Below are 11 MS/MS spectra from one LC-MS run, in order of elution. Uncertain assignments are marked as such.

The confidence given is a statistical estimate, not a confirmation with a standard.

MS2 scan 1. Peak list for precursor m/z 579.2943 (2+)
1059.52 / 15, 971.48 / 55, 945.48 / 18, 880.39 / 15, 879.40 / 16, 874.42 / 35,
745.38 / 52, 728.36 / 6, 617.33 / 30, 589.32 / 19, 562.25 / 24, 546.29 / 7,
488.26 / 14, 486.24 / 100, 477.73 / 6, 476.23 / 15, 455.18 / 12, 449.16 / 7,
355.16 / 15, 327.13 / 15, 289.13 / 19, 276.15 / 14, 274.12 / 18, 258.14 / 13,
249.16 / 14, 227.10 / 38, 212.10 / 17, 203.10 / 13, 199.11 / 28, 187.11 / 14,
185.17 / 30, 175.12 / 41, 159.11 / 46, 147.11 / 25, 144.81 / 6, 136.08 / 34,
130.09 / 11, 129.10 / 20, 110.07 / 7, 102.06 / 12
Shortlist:
1. SVPEQAELER (0.99)
PTMs: none
Elemental formula: C48H80N14O19
Monoisotopic mass: 1156.5724 Da
Bond coverage: 6 of 9
Termini: one end was not made by the enzyme
Ion assignments: 175.12 [y1], 546.29 [y4], 617.33 [y5], 745.38 [y6], 874.42 [y7], 971.48 [y8], 486.24 [y8²⁺], 187.11 [b2], 728.36 [y6-NH3], 477.73 [y8-NH3²⁺], 159.11 [a2], 199.11 [PE-CO internal], 227.10 [PE internal], 355.16 [PEQ internal], 102.06 [Imm-E]

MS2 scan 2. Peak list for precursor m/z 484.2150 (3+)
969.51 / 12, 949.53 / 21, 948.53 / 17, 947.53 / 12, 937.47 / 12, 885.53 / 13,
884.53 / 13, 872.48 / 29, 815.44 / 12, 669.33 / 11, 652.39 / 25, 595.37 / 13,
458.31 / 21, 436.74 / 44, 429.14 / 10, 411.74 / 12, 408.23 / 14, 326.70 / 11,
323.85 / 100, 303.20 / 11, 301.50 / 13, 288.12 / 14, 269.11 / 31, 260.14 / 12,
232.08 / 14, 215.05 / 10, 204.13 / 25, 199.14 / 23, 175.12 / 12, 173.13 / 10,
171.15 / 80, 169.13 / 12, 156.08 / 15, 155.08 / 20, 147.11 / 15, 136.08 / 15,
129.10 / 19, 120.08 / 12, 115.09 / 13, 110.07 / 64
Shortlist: no peptide assigned

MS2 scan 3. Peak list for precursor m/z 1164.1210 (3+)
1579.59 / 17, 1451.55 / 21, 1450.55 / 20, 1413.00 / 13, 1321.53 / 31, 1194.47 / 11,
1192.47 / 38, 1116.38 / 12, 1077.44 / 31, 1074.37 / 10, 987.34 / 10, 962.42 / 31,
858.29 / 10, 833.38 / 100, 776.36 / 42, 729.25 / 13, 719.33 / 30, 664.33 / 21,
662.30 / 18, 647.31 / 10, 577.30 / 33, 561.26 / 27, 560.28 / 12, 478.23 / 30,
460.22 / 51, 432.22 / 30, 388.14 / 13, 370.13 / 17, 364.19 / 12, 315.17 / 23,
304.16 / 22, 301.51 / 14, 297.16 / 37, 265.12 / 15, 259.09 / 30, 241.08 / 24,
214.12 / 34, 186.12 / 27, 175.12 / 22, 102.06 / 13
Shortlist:
1. NVTYVSPEDEEEEEEEEEEDDEGGGTEQER as its M+3 isotope (0.99)
PTMs: none
Elemental formula: C138H203N35O71
Monoisotopic mass: 3486.3350 Da
Bond coverage: 19 of 29
Ion assignments: 175.12 [y1], 304.16 [y2], 432.22 [y3], 561.26 [y4], 662.30 [y5], 719.33 [y6], 776.36 [y7], 833.38 [y8], 962.42 [y9], 1077.44 [y10], 1192.47 [y11], 1321.53 [y12], 1450.55 [y13], 1579.59 [y14], 214.12 [b2], 315.17 [b3], 478.23 [b4], 577.30 [b5], 664.33 [b6], 297.16 [b3-H2O], 460.22 [b4-H2O], 647.31 [b6-NH3], 186.12 [a2], 241.08 [EE-H2O internal], 259.09 [EE internal], 265.12 [TY internal], 364.19 [VTY internal], 370.13 [EEE-H2O internal], 388.14 [EEE internal], 102.06 [Imm-E], 1451.55 [y13 13C]

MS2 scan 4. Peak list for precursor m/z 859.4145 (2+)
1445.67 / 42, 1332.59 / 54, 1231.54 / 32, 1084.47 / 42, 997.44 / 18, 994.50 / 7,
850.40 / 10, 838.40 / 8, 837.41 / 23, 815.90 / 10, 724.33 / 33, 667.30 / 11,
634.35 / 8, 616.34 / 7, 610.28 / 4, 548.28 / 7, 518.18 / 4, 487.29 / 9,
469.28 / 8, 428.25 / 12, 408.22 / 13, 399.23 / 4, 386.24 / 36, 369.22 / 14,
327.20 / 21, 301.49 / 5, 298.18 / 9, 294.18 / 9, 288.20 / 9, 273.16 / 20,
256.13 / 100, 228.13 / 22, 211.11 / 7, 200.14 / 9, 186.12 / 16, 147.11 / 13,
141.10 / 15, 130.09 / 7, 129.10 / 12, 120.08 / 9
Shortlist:
1. SK(+57.02)LTFSC(+57.02)LGGSDNFK (0.65)
2. (+57.02)-SKLTFSC(+57.02)LGGSDNFK (0.05)
3. anything else (0.30)
These differ only in where the modification sits.
Ion assignments, assuming the first: 147.11 [y1], 294.18 [y2], 408.22 [y3], 610.28 [y5], 667.30 [y6], 724.33 [y7], 837.41 [y8], 997.44 [y9], 1084.47 [y10], 1231.54 [y11], 1332.59 [y12], 1445.67 [y13], 815.90 [y14²⁺], 273.16 [b2], 386.24 [b3], 487.29 [b4], 634.35 [b5], 994.50 [b8], 129.10 [y1-H2O], 130.09 [y1-NH3], 256.13 [b2-NH3], 369.22 [b3-NH3], 469.28 [b4-H2O], 616.34 [b5-H2O], 850.40 [precursor-H2O²⁺], 228.13 [LGG internal], 120.08 [Imm-F]

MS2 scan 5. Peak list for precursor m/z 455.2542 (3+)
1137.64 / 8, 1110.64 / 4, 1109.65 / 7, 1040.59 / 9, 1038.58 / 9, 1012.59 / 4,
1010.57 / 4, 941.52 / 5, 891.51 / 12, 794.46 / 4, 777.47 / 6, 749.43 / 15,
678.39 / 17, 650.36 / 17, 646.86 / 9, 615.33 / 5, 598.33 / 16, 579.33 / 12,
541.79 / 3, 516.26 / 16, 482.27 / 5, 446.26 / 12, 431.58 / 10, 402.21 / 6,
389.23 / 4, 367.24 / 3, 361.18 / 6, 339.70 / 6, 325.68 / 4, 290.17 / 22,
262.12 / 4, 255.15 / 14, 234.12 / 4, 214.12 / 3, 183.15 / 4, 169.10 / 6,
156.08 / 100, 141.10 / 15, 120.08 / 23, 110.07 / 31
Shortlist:
1. APIRPDVVNFVH (0.99)
PTMs: none
Elemental formula: C63H98N18O16
Monoisotopic mass: 1362.7408 Da
Bond coverage: 9 of 11
Termini: one end was not made by the enzyme
Ion assignments: 156.08 [y1], 255.15 [y2], 402.21 [y3], 516.26 [y4], 615.33 [y5], 541.79 [y9²⁺], 598.33 [y10²⁺], 646.86 [y11²⁺], 431.58 [y11³⁺], 169.10 [b2], 650.36 [b6], 325.68 [b6²⁺], 749.43 [b7], 141.10 [a2], 214.12 [VN internal], 234.12 [NF-CO internal], 262.12 [NF internal], 367.24 [PIR internal], 482.27 [IRPD internal], 579.33 [PIRPD internal], 678.39 [PIRPDV internal], 110.07 [Imm-H], 120.08 [Imm-F]

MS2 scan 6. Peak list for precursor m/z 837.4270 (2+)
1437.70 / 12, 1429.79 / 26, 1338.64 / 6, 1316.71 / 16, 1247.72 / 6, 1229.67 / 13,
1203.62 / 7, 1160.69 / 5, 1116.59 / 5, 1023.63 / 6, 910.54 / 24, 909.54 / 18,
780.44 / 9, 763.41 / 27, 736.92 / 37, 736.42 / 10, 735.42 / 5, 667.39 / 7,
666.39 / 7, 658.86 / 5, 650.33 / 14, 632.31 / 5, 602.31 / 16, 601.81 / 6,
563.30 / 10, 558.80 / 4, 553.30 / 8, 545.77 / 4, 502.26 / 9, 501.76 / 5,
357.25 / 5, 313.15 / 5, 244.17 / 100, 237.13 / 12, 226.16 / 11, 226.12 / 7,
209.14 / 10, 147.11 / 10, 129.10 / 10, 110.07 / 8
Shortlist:
1. HVVFGEVTEGMDVVR (0.45)
2. anything else (0.55)
Ion assignments: 1338.64 [y12], 1437.70 [y13], 237.13 [b2], 209.14 [a2], 110.07 [Imm-H]

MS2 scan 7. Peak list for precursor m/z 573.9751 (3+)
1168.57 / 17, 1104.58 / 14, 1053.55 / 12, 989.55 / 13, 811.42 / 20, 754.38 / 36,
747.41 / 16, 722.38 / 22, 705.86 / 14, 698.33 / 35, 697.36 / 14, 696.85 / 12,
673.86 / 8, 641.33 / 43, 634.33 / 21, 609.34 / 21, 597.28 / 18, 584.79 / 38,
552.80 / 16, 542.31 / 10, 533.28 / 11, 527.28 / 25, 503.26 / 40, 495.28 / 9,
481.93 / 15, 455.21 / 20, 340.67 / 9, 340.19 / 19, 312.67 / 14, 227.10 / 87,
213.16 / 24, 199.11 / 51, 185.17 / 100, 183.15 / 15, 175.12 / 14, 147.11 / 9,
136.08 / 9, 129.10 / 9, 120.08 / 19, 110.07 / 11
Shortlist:
1. VIPELNGK(+58.01)LTGM(+15.99)AFR (0.65)
2. VLPELNGK(+58.01)LTGM(+15.99)AFR (0.10)
3. anything else (0.25)
The sequence fits with Ile and with Leu.
Ion assignments, assuming the first: 175.12 [y1], 597.28 [y5], 698.33 [y6], 811.42 [y7], 1168.57 [y10], 584.79 [y10²⁺], 641.33 [y11²⁺], 705.86 [y12²⁺], 754.38 [y13²⁺], 503.26 [y13³⁺], 213.16 [b2], 533.28 [y5-CH4SO], 634.33 [y6-CH4SO], 340.67 [y6-H2O²⁺], 747.41 [y7-CH4SO], 1104.58 [y10-CH4SO], 552.80 [y10-CH4SO²⁺], 609.34 [y11-CH4SO²⁺], 673.86 [y12-CH4SO²⁺], 696.85 [y12-H2O²⁺], 722.38 [y13-CH4SO²⁺], 185.17 [a2], 199.11 [PE-CO internal], 227.10 [PE internal], 340.19 [IPE internal], 697.36 [PELNGK(+58.01) internal], 120.08 [Imm-F]

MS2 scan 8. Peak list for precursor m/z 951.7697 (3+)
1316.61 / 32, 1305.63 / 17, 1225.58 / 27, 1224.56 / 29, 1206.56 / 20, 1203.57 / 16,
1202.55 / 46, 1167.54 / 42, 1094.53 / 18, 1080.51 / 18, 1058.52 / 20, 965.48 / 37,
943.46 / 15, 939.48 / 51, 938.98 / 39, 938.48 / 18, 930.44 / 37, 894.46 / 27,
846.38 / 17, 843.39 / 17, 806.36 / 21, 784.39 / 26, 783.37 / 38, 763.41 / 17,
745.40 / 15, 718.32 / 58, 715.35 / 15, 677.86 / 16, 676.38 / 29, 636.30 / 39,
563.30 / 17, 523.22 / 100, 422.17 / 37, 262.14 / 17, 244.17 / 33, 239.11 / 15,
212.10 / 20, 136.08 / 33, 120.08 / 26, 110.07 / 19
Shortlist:
1. HTGPGLLSMAN(+0.98)SGPNTNGSQFFITC(+57.02)DK as its M+1 isotope (0.90)
PTMs: deamidation on N11 and carbamidomethylation on C25
Elemental formula: C121H186N34O42S2
Monoisotopic mass: 2851.2905 Da
Bond coverage: 17 of 26
Ion assignments: 262.14 [y2], 422.17 [y3], 523.22 [y4], 636.30 [y5], 783.37 [y6], 930.44 [y7], 1202.55 [y10], 1316.61 [y11], 843.39 [y15²⁺], 239.11 [b2], 563.30 [b6], 676.38 [b7], 763.41 [b8], 894.46 [b9], 965.48 [b10], 1080.51 [b11], 1167.54 [b12], 1224.56 [b13], 806.36 [y14-NH3²⁺], 745.40 [b8-H2O], 1206.56 [b13-H2O], 212.10 [PN internal], 110.07 [Imm-H], 120.08 [Imm-F]

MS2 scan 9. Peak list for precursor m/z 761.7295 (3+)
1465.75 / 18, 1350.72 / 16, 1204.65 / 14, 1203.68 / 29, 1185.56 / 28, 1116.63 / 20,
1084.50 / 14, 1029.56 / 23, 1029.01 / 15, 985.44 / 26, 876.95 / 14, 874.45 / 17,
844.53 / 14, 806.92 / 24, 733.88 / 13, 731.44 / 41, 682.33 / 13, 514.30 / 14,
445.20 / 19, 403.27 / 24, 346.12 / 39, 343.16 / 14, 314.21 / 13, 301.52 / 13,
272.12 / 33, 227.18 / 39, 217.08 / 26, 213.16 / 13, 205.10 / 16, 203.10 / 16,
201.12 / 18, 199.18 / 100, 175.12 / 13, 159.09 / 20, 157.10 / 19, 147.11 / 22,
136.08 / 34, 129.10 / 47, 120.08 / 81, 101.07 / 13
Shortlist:
1. LLSEEVFDFSSGQITQVK(+57.02)AK (0.40)
2. anything else (0.60)
Ion assignments: 147.11 [y1], 403.27 [y3], 731.44 [y6], 844.53 [y7], 1116.63 [y10], 1203.68 [y11], 806.92 [y14²⁺], 1029.01 [y18²⁺], 227.18 [b2], 314.21 [b3], 129.10 [y1-H2O], 201.12 [y2-NH3], 199.18 [a2], 217.08 [SE internal], 346.12 [SEE internal], 514.30 [TQVK(+57.02) internal], 101.07 [Imm-Q], 120.08 [Imm-F]

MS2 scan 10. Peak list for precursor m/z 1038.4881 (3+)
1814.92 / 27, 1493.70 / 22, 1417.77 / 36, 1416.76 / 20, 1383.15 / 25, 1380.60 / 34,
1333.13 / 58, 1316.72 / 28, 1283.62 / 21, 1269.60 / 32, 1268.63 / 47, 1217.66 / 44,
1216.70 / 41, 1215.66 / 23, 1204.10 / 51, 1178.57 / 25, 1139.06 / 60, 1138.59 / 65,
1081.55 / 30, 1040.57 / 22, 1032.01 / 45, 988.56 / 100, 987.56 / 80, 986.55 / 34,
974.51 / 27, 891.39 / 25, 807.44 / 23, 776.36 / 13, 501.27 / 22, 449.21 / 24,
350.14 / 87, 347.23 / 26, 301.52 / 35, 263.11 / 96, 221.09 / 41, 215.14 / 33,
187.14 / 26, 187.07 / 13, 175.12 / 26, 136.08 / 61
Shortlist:
1. YGEVEEMNVC(+57.02)DNLGDHLVGNVYVK(+57.02)FR (0.25)
2. YGEVEEMNVC(+57.02)DNLGDH(+57.02)LVGNVYVKFR (0.10)
3. anything else (0.65)
These differ only in where the modification sits.
Ion assignments, assuming the first: 175.12 [y1], 1032.01 [y17²⁺], 1081.55 [y18²⁺], 1204.10 [y20²⁺], 1333.13 [y22²⁺], 221.09 [b2], 350.14 [b3], 449.21 [b4], 136.08 [Imm-Y]

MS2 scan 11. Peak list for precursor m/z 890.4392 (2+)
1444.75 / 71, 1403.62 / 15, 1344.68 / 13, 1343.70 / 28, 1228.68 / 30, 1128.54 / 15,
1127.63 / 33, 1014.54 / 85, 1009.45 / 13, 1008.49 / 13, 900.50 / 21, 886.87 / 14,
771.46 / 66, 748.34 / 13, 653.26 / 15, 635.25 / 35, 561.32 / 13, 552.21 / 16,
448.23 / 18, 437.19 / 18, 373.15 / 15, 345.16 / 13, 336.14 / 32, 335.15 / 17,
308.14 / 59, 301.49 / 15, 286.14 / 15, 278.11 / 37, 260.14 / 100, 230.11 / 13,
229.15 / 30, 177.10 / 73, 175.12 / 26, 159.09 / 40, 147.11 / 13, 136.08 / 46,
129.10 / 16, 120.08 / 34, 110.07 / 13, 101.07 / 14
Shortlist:
1. (+57.02)-FMTDTINEPILLC(+57.02)R (0.60)
2. FM(+57.02)TDTINEPILLC(+57.02)R (0.10)
3. anything else (0.30)
These differ only in where the modification sits.
Ion assignments, assuming the first: 175.12 [y1], 335.15 [y2], 448.23 [y3], 561.32 [y4], 771.46 [y6], 900.50 [y7], 1014.54 [y8], 1127.63 [y9], 1228.68 [y10], 1343.70 [y11], 1444.75 [y12], 336.14 [b2], 437.19 [b3], 653.26 [b5], 635.25 [b5-H2O], 748.34 [b6-H2O], 177.10 [a1], 308.14 [a2], 120.08 [Imm-F]

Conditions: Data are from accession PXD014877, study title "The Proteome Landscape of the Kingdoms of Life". A survey of the proteomes of about 100 taxonomically diverse organisms from all kingdoms of life (bacteria, archaea, protists, fungi, plants, animals), measured with one standardized workflow using a microstructured chromatography column. Eukaryotic digests were split into 8 high-pH reversed-phase fractions, while prokaryotes were measured as single runs. The data are used to compare proteome composition across species and to train peptide property prediction. Sample details: organism: Gallus gallus; fraction: high-pH fraction 7. The protease here was trypsin. Tandem mass spectra were obtained on Q Exactive by means of HCD fragmentation.